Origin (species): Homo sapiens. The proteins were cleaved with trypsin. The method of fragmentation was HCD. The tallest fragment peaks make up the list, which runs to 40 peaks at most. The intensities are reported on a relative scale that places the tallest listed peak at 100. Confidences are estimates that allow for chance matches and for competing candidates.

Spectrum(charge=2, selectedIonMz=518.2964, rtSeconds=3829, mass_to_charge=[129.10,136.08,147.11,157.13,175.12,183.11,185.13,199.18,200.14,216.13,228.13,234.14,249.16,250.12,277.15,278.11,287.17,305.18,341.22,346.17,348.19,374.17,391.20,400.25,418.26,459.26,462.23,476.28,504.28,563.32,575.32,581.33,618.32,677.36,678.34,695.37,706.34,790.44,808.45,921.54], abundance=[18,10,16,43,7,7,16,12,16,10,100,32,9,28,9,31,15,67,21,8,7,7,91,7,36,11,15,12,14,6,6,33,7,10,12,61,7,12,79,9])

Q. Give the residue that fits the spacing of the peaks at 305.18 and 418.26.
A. With a residue mass of 113.08, leucine or isoleucine (L/I) matches the gap of 113.08.

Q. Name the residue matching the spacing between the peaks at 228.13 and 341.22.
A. Here the gap is 113.09, a match for leucine or isoleucine (L/I) with its residue mass of 113.08.

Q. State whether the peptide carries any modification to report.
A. Yes, the peptide has carbamylation on the N-terminus.

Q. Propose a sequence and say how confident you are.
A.
* (+43.01)-AILNYIASK	confident

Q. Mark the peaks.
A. 129.10 -> y1-H2O; 136.08 -> Imm-Y; 147.11 -> y1; 157.13 -> IA-CO internal; 185.13 -> IA internal; 200.14 -> a2; 216.13 -> y2-H2O; 228.13 -> b2; 234.14 -> y2; 249.16 -> YI-CO internal; 250.12 -> NY-CO internal; 277.15 -> YI internal; 278.11 -> NY internal; 287.17 -> y3-H2O; 305.18 -> y3; 341.22 -> b3; 348.19 -> y6 2+; 391.20 -> LNY internal; 400.25 -> y4-H2O; 418.26 -> y4; 462.23 -> NYIA internal; 504.28 -> ILNY internal; 563.32 -> y5-H2O; 581.33 -> y5; 618.32 -> b5; 677.36 -> y6-H2O; 678.34 -> y6-NH3; 695.37 -> y6; 790.44 -> y7-H2O; 808.45 -> y7; 921.54 -> y8

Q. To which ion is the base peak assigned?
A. The peak at m/z 228.13 is assigned to b2, which represents the first 2 residues (AI), charge 1+.

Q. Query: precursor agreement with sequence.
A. Error in ppm: +2.1 (calculated m/z 518.2953).

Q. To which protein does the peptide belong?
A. Glutathione S-transferase A1 (GSTA1, P08263), residues 70 to 78; it is shared, with other genes numbering 3.

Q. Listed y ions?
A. y1, y2, y3, y4, y5, y6, y7 and y8.